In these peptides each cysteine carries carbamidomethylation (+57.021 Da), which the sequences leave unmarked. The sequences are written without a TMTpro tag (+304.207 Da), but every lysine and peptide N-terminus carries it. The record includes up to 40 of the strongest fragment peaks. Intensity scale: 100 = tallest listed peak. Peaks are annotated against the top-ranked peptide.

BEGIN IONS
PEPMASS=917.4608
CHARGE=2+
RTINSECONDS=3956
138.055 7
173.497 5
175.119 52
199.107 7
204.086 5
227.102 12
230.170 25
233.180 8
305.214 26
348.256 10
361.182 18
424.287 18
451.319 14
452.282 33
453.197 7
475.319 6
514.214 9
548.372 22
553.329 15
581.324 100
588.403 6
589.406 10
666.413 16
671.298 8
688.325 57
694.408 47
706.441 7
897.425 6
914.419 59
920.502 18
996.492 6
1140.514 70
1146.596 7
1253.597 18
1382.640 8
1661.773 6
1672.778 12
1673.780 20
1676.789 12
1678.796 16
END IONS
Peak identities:
- 175.119: y_1
- 199.107: internal PT
- 227.102: internal PE
- 305.214: intact tag
- 361.182: y_3
- 424.287: a_1
- 452.282: b_1
- 453.197: internal PEPE
- 514.214: internal PTEAD
- 553.329: a_2
- 581.324: b_2
- 666.413: a_3
- 671.298: y_6-NH3
- 688.325: y_6
- 694.408: b_3
- 914.419: y_8
- 920.502: b_5
- 1140.514: y_10
- 1146.596: b_7
- 1253.597: y_11
- 1382.640: y_12
Candidate sequences:
#1 FEIPEPEPTEADR (99%)
Mods: only the fixed ones
Precursor error: -2.5 ppm
Explained intensity: 75%
Backbone bonds with an ion: 7 of 12
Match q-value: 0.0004
Protein: Son of sevenless homolog 1 (Drosophila) (Sos1, A6H9Q3)
Observed mass: 1832.907 Da
Residues whose order the peaks leave open: P4-E5, P6-E7, P8-E10, A11-D12

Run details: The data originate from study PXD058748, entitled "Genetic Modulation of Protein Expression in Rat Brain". The sample originates from Rattus norvegicus. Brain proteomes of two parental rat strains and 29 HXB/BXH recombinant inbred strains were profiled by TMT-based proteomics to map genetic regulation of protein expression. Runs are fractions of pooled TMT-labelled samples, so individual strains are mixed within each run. The sample: material: whole brain. The digesting enzyme was trypsin. Fragment spectra were generated by HCD and measured on Orbitrap Fusion.